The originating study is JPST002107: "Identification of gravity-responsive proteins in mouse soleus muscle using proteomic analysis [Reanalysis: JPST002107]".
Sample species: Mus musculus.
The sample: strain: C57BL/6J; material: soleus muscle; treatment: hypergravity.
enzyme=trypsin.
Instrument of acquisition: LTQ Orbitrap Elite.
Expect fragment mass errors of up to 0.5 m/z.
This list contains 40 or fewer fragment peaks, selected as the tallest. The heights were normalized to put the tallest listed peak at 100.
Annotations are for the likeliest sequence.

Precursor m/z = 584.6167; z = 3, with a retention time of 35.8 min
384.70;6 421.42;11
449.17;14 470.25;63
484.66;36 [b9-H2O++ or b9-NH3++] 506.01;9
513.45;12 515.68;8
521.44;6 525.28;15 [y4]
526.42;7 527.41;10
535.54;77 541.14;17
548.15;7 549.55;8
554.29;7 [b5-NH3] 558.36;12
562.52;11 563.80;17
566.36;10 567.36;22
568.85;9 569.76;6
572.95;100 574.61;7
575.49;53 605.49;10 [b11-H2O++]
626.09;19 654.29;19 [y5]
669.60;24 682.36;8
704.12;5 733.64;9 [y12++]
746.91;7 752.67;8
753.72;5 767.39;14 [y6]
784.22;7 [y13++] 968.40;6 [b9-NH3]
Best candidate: QGTFHSQQALEYGTK(+57.02)
How sure: 20%
Competing matches: QGTFHSQQALE(+57.02)YGTK (10%)